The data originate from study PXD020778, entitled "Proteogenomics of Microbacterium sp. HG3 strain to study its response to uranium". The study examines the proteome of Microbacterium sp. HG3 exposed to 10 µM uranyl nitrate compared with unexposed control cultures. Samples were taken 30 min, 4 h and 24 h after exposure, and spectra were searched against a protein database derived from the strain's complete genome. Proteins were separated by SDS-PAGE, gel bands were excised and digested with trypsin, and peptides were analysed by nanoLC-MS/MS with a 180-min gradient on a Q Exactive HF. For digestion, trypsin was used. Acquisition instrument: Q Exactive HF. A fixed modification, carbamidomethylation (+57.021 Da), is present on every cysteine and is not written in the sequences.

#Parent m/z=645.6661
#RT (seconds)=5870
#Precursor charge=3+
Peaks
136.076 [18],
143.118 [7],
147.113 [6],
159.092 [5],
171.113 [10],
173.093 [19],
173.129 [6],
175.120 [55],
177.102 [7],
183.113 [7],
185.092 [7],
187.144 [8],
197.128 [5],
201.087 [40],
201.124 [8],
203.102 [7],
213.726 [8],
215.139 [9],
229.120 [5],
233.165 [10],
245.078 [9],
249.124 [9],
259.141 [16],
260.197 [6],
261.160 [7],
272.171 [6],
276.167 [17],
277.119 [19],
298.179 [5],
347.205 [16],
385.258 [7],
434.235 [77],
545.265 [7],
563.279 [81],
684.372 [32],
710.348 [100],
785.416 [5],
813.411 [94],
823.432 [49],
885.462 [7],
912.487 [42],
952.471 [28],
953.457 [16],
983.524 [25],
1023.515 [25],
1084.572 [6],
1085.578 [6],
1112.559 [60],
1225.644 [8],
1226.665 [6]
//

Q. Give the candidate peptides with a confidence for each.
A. VARELDEVAELFESATR - 0.99

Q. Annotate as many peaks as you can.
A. y1+ at 175.12, y2+ at 276.17, y3+ at 347.21, y4+ at 434.24, y5+ at 563.28, y6+ at 710.35, y7+ at 823.43, y8+ at 952.47, y9+ at 1023.52, b2+ at 171.11, b6+ at 684.37, b7+ at 813.41, b8+ at 912.49, b9+ at 983.52, b10+ at 1112.56, b11+ at 1225.64, y2-NH3+ at 259.14, y5-H2O+ at 545.27, a2+ at 143.12, a7+ at 785.42, a10+ at 1084.57, int(AT) at 173.09, int(AE) at 201.09, int(LD-CO) at 201.12, int(LD) at 229.12, int(LF-CO) at 233.17, int(DE) at 245.08, int(FE-CO) at 249.12, int(LF) at 261.16, int(FE) at 277.12, a10+ M+1 at 1085.58